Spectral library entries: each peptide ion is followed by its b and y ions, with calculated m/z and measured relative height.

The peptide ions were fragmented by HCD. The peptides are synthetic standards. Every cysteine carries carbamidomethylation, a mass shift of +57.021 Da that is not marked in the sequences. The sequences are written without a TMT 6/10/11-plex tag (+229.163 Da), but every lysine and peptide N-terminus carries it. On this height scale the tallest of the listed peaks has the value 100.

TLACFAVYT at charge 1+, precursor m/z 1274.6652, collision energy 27
331.218 4 b_1
444.302 7 b_2
515.339 12 b_3
675.370 17 b_4
822.438 26 b_5
893.475 63 b_6
992.544 100 b_7
1155.607 53 b_8

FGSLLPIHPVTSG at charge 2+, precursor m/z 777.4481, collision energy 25
264.119 11 y_3
377.239 3 b_1
460.240 100 y_5
521.292 2 b_3
547.832 60 b_8^2
596.358 13 b_9^2
597.299 17 y_6
634.376 7 b_4
645.892 78 b_10^2
696.416 43 b_11^2
739.932 19 b_12^2
747.460 45 b_5
807.436 19 y_8
844.513 2 b_6
920.520 2 y_9
957.597 42 b_7
1094.656 82 b_8
1177.658 2 y_12

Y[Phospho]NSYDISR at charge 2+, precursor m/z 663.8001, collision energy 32
175.119 37 y_1
262.151 15 y_2
375.235 100 y_3
473.200 7 b_1
490.262 5 y_4
587.243 7 b_2
653.325 5 y_5
674.275 6 b_3
740.357 19 y_6
837.338 8 b_4
854.400 7 y_7
952.365 73 b_5
1065.449 14 b_6

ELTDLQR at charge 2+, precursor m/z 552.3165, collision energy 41
175.119 52 y_1
303.178 7 y_2
359.213 29 b_1
416.262 60 y_3
472.297 17 b_2
531.289 3 y_4
573.345 11 b_3
632.336 5 y_5
688.371 100 b_4
745.420 14 y_6
801.456 10 b_5

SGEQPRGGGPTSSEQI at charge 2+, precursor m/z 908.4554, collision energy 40
132.102 7 y_1
260.160 10 y_2
317.202 29 b_1
374.224 15 b_2
499.764 4 b_8^2
503.266 80 b_3
528.275 10 b_9^2
576.802 4 b_10^2
627.325 14 b_11^2
631.325 100 b_4
670.841 23 b_12^2
714.357 28 b_13^2
728.378 6 b_5
761.368 5 y_7
778.879 66 b_14^2
842.908 36 b_15^2
884.479 8 b_6
998.522 4 b_8
1185.586 20 y_12
1313.644 11 y_13
1499.708 6 y_15
1556.750 4 b_14

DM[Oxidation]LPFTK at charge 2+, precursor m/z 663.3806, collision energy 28
345.197 44 b_1
361.226 2 y_4^2
376.276 23 y_1
477.323 13 y_2
492.233 23 b_2
605.317 44 b_3
624.392 7 y_3
721.445 100 y_4
834.529 13 y_5
849.438 3 b_5
950.485 3 b_6
981.564 6 y_6